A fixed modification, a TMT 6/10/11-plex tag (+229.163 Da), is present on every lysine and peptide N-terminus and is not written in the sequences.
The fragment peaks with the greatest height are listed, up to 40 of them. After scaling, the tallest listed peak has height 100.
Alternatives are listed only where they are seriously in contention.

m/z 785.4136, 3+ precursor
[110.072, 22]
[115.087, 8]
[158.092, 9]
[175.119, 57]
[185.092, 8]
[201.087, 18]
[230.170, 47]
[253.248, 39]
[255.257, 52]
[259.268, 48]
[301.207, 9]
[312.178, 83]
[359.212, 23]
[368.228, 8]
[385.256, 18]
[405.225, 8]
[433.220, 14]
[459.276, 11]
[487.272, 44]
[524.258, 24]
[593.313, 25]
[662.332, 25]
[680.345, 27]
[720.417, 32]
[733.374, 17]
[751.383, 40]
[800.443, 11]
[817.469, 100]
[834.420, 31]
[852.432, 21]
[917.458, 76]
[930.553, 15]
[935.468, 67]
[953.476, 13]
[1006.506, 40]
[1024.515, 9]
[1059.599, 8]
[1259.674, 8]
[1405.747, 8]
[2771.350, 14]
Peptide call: AYESATTAAEAELPPTHPIR [very strong, 99%]
Modifications: only the fixed ones; Molecular formula: C101[13C]4H165N26[15N]O34; Calculated mass: 2353.2117 Da; Share of listed intensity explained: 61%; From protein: 14-3-3 domain-containing protein (KIW84_057614, A0A9D4X6D3); Location: 154-173; Neutral mass: 2353.219 Da
Fragment annotation:
y7 817.469
b7-18 935.468
y1 175.119
tag ion 230.170
b5 751.383
b8-18 1006.506
y6 720.417
b6-18 834.420
b4 680.345
b3 593.313
b4-18 662.332
imm(H) 110.072
b6 852.432
y3 385.256
int(AE) 201.087
b5-18 733.374
y8 930.553
int(PPTH) 433.220
b7 953.476
y7-17 800.443
b8 1024.515
y1-17 158.092
b1 301.207
y11 1259.674
y9 1059.599
y3-17 368.228

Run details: This sample is of Lathyrus oleraceus subsp. oleraceus origin. Conditions of this sample: material: seed protein isolate. The protease used was trypsin. Instrument | Q Exactive.